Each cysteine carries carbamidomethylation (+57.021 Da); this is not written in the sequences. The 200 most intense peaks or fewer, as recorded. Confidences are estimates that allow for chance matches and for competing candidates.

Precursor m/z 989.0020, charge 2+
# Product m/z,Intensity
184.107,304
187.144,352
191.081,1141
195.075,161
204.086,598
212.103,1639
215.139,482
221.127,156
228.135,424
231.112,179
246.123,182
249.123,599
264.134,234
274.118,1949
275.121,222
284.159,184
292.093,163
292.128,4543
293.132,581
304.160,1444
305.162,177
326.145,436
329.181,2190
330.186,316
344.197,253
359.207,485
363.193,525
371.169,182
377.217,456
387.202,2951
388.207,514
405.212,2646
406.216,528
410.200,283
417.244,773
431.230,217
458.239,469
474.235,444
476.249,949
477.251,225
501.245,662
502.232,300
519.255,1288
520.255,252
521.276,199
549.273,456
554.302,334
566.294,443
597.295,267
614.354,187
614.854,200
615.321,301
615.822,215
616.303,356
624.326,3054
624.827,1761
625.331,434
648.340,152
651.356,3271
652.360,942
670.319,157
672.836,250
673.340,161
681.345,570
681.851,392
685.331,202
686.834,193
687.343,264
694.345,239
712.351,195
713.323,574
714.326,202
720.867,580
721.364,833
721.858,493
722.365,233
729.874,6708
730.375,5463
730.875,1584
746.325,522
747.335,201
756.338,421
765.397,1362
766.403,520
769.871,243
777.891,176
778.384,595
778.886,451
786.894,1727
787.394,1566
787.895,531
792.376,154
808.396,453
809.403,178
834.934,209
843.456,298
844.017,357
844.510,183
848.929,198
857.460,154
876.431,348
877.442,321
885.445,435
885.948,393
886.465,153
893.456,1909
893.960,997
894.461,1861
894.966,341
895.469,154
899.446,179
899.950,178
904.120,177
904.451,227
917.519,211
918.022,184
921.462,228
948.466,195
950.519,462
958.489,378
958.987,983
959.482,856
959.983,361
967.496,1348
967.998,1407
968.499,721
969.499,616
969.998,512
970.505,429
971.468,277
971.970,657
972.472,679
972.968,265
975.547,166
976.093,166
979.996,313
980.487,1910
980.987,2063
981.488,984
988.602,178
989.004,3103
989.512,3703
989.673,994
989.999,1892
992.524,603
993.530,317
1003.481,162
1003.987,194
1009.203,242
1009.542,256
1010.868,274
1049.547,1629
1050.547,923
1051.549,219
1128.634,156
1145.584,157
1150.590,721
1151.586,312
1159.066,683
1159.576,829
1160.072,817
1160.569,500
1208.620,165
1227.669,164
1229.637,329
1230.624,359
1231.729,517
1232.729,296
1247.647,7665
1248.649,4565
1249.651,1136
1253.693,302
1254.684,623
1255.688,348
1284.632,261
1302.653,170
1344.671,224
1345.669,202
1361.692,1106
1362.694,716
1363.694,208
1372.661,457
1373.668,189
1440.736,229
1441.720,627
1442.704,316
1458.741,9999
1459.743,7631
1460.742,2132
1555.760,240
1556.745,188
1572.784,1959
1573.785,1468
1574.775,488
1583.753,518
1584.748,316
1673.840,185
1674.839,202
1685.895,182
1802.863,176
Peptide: (+43.01)-FTLNPNPTGVQNPHIER (0.99)
Modifications: carbamylation on the N-terminus; Precursor mass error: +1.5 ppm; Share of listed intensity explained: 77%; Backbone bonds with an ion: 16 of 16; Species: Homo sapiens; Precursor neutral mass: 1975.989 Da; Order not shown by the fragments: none
Explained peaks:
| m/z | ion |
|---|---|
| 1458.74 | y13 |
| 1247.65 | y11 |
| 1459.74 | y13 iso1 |
| 729.87 | y13 2+ |
| 730.38 | y13 2+ iso1 |
| 1248.65 | y11 iso1 |
| 292.13 | b2 |
| 989.51 | prec 2+ iso1 |
| 651.36 | y5 |
| 989.00 | prec 2+ |
| 624.33 | y11 2+ |
| 387.20 | b3-H2O |
| 405.21 | b3 |
| 329.18 | TLN internal |
| 1460.74 | y13 iso2 |
| 980.99 | prec-NH3 2+ iso1 |
| 1572.78 | y14 |
| 274.12 | b2-H2O |
| 980.49 | prec-NH3 2+ |
| 893.46 | y7 |
| 894.46 | y7 iso1 |
| 624.83 | y11 2+ iso1 |
| 786.89 | y14 2+ |
| 212.10 | NP internal |
| 1049.55 | y9 |
| 730.88 | y13 2+ iso2 |
| 787.39 | y14 2+ iso1 |
| 1573.79 | y14 iso1 |
| 304.16 | y2 |
| 765.40 | y6 |
| 519.26 | b4 |
| 191.08 | b1 |
| 1249.65 | y11 iso2 |
| 1361.69 | y12 |
| 981.49 | prec-NH3 2+ iso2 |
| 652.36 | y5 iso1 |
| 1050.55 | y9 iso1 |
| 721.36 | y13-NH3 2+ |
| 417.24 | y3 |
| 1150.59 | y10 |
| 1362.69 | y12 iso1 |
| 501.25 | b4-H2O |
| 1441.72 | y13-NH3 |
| 992.52 | y8 |
| 778.38 | y14-NH3 2+ |
| 293.13 | b2 iso1 |
| 720.87 | y13-H2O 2+ |
| 713.32 | b6-NH3 |
| 681.35 | y12 2+ |
| 787.90 | y14 2+ iso2 |
| 406.22 | b3 iso1 |
| 766.40 | y6 iso1 |
| 388.21 | b3-H2O iso1 |
| 1574.78 | y14 iso2 |
| 215.14 | TL internal |
| 377.22 | a3 |
| 778.89 | y14-NH3 2+ iso1 |
| 566.29 | PNPTGV internal |
| 326.15 | NPN internal |
| 885.45 | y16-NH3 2+ |
| 625.33 | y11 2+ iso2 |
| 228.14 | LN internal |
| 885.95 | y16-NH3 2+ iso1 |
| 681.85 | y12 2+ iso1 |
| 1230.62 | y11-NH3 |
| 616.30 | b5 |
| 187.14 | TL-CO internal |
| 876.43 | y7-NH3 |
| 554.30 | y4 |
| 1229.64 | y11-H2O |
| 877.44 | y7-NH3 iso1 |
| 993.53 | y8 iso1 |
| 330.19 | TLN internal iso1 |
| 980.00 | prec-H2O 2+ |
| 1151.59 | y10 iso1 |
| 184.11 | NP-CO internal |
| 615.32 | y11-H2O 2+ |
| 502.23 | b4-NH3 |
| 410.20 | PNPT internal |
| 597.30 | PTGVQN internal |
| 520.26 | b4 iso1 |
| 672.84 | y12-NH3 2+ |
| 1555.76 | y14-NH3 |
| 264.13 | a2 |
| 1440.74 | y13-H2O |
| 1344.67 | y12-NH3 |
| 275.12 | b2-H2O iso1 |
| 1051.55 | y9 iso2 |
| 615.82 | y11-H2O 2+ iso1 |
| 1363.69 | y12 iso2 |
| 714.33 | b6-NH3 iso1 |
| 1674.84 | b15 iso1 |
| 1345.67 | y12-NH3 iso1 |
| 1673.84 | b15 |
| 305.16 | y2 iso1 |
| 777.89 | y14-H2O 2+ |
| 1802.86 | b16 |
| 673.34 | y12-NH3 2+ iso1 |
| 895.47 | y7 iso2 |

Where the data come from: Organism: Homo sapiens. The sample: strain: BT-474; material: cultured breast cancer cells; extract: full proteome, hydrophilic strong anion exchange fractionation; fraction: 4. Digestion of the proteins employed trypsin. Fragmentation type: HCD.